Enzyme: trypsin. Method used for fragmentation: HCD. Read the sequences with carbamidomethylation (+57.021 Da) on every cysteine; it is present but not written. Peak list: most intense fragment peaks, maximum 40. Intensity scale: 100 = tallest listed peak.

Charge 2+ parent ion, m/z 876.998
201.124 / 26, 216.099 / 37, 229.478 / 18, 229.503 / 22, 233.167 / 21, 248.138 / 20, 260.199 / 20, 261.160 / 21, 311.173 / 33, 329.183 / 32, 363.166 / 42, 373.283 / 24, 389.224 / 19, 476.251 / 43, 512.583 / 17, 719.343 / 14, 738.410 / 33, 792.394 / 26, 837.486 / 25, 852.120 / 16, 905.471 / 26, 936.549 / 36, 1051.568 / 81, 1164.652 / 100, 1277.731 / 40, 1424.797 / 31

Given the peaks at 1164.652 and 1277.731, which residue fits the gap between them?
Subtraction gives 113.079, which matches the residue mass of leucine or isoleucine (L/I) (113.084).

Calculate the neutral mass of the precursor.
Applying (m/z − 1.00728) × 2 yields 1751.981 Da.

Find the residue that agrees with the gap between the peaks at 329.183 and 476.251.
The spacing of 147.068 matches phenylalanine (F), whose residue mass is 147.068.

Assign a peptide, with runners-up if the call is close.
ISQFLIDVVDSYIIK
Confidence in the match: almost certain, 99%

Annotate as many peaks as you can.
1164.652 -> y10; 1051.568 -> y9; 476.251 -> b4; 363.166 -> int(SQF); 1277.731 -> y11; 216.099 -> int(SQ); 936.549 -> y8; 738.410 -> y6; 311.173 -> b3-H2O; 329.183 -> b3; 1424.797 -> y12; 201.124 -> b2; 837.486 -> y7; 373.283 -> y3; 261.160 -> int(FL); 233.167 -> int(FL-CO); 260.199 -> y2

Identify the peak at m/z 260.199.
m/z: 260.199 | Ion: y2 | Description: the last 2 residues (IK), charge 1+

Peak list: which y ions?
y2, y3, y6, y7, y8, y9, y10, y11 and y12.

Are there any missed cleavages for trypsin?
Missed cleavages: none.

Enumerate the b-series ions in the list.
b2, b3 and b4.